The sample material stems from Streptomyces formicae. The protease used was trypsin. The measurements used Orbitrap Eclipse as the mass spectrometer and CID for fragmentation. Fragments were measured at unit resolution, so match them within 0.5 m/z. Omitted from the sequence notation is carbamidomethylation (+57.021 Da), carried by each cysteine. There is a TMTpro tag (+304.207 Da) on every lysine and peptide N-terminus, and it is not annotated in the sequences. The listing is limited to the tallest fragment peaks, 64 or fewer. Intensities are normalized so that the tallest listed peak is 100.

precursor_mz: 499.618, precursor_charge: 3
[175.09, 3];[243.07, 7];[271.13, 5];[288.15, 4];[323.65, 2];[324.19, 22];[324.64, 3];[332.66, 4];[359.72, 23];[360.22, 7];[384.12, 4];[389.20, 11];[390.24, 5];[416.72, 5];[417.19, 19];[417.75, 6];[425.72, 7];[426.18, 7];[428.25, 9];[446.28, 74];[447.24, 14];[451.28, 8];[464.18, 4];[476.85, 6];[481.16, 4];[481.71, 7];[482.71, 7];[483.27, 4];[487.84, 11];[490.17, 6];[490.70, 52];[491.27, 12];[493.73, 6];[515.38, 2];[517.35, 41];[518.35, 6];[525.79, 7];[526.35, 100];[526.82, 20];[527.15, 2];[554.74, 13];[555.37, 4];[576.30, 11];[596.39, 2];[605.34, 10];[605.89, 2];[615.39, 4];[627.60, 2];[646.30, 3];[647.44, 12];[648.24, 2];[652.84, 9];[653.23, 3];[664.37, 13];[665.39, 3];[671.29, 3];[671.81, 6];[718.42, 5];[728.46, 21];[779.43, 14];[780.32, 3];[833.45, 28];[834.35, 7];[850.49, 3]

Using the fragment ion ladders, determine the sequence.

The precursor m/z of 499.618 at charge 3+ translates to a neutral mass of 1495.832 Da.

We read the y series from the C-terminus, starting from water plus a proton (19.018):
y1 175.09: +156.07 = R
y2 288.15: +113.06 = L/I
y3 389.20: +101.05 = T
y4 446.28: +57.08 = G
y5 517.35: +71.07 = A
y6 664.37: +147.02 = F
y7 779.43: +115.06 = D
y8 850.49: +71.06 = A
Going from the last y ion to the whole peptide (MH+): 646.35 = perhaps R + W, after taking off the terminal +304.21 (order unknown)

For the b series, read from the N-terminus and start from a proton (1.007):
b 576.30: +575.29 = perhaps D + R, after taking off the terminal +304.21 (order unknown)
b 647.44: +71.14 = A
b 718.42: +70.98 = A
b 833.45: +115.03 = D

The steps fix [575.29]AADFAGTLR, where a mass stands for residues that they leave open. Leu and Ile weigh the same, so both are written L.

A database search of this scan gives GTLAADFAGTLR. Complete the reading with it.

575.29: (+304.21)-GTL, 575.360 by calculation
Its calculated mass is 1495.832 Da, and the precursor gives 1495.832.

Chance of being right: 0.99
Labelled peaks: 175.09: y1, 271.13: y2-NH3, 288.15: y2, 332.66: y6^2, 359.72: b5^2, 389.20: y3, 425.72: y8^2, 428.25: y4-H2O, 446.28: y4, 447.24: y4 M+1, 490.70: b7^2, 517.35: y5, 518.35: y5 M+1, 526.35: b8^2, 554.74: b9^2, 576.30: b3, 605.34: b10^2, 647.44: b4, 652.84: b11-H2O^2, 664.37: y6, 665.39: y6 M+1, 718.42: b5, 779.43: y7, 780.32: y7 M+1, 833.45: b6, 834.35: b6 M+1, 850.49: y8